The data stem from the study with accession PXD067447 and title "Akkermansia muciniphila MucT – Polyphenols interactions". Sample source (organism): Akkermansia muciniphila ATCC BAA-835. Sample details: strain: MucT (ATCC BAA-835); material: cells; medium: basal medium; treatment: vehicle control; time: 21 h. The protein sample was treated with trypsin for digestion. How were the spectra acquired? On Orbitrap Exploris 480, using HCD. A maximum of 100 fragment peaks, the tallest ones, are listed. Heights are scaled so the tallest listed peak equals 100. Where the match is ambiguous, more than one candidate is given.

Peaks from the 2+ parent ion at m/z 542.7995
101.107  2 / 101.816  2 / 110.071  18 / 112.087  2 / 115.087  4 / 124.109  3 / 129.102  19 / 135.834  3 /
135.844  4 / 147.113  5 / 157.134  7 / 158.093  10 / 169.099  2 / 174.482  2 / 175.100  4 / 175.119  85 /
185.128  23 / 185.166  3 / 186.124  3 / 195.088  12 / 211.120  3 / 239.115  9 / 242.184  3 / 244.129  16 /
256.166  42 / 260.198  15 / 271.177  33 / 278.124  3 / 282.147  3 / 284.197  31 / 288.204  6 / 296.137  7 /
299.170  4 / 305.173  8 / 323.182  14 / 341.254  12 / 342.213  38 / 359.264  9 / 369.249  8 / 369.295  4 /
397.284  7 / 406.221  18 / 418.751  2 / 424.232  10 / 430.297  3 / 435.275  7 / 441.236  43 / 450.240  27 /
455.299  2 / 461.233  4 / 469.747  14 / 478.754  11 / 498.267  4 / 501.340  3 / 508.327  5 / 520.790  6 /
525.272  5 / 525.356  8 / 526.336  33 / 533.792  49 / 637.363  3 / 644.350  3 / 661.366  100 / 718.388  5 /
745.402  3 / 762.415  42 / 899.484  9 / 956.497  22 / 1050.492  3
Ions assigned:
  661.366 y5
  175.119 y1
  533.792 parent-18^2
  441.236 y7-18^2
  762.415 y6
  271.177 y2-17
  450.240 y7^2
  956.497 y8
  406.221 b4-18
  110.071 imm H
  323.182 b3
  469.747 y8-18^2
  195.088 int(GH)
  478.754 y8^2
  424.232 b4
  158.093 y1-17
  239.115 int(HT)
  899.484 y7
  305.173 b3-18
  296.137 int(GHT)
  435.275 y3
  288.204 y2
  278.124 int(GHT-18)
  211.120 int(HT-28)
  186.124 b2
  644.350 y5-17
  745.402 y6-17
  112.087 imm R-17
  169.099 b2-17
  101.107 a1
Sequence: KGHTPEFLR (prob. 99%)
Modified residues: none
Error: +1.8 ppm
Intensity explained: 62%
Backbone bonds with an ion: 7 of 8
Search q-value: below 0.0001
Protein's organism: Akkermansia muciniphila
Neutral mass: 1083.584 Da
Order taken from the database: P5-E6